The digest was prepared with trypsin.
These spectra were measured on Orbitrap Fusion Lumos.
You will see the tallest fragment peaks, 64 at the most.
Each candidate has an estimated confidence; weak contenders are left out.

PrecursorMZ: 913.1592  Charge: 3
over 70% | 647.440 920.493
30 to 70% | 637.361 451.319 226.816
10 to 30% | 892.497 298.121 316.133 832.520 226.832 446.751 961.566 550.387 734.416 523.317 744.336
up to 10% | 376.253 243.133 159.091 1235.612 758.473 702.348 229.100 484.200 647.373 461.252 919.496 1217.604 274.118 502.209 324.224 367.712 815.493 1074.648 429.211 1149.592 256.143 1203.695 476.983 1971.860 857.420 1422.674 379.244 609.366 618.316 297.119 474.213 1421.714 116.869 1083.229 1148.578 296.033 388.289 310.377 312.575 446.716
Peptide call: [TMTpro]-AFNPWPMSWLEIEGQPVK[TMTpro] (high, 99%)
PTMs: a TMTpro tag on the N-terminus and a TMTpro tag on K18; Formula: C117[13C]14H195N25[15N]4O32S; Precursor error: -1.4 ppm; Matched intensity: 75%; Cleavages seen: 14 of 17; Precursor neutral mass: 2736.456 Da
Peak assignments:
  159.091 Imm-W
  229.100 internal PM
  243.133 internal LE
  274.118 internal SW
  298.121 internal PMS-H2O
  316.133 internal PMS
  324.224 y3²⁺
  376.253 b1
  429.211 internal WLE
  451.319 y1
  502.209 internal WPMS
  523.317 b2
  550.387 y2
  609.366 a3
  637.361 b3
  647.440 y3
  734.416 b4
  744.336 internal PMSWLE
  758.473 y4-NH3
  815.493 y5-NH3
  832.520 y5
  892.497 a5
  920.493 b5
  961.566 y6
  1074.648 y7
  1148.578 b7
  1203.695 y8
  1217.604 b8-H2O
  1235.612 b8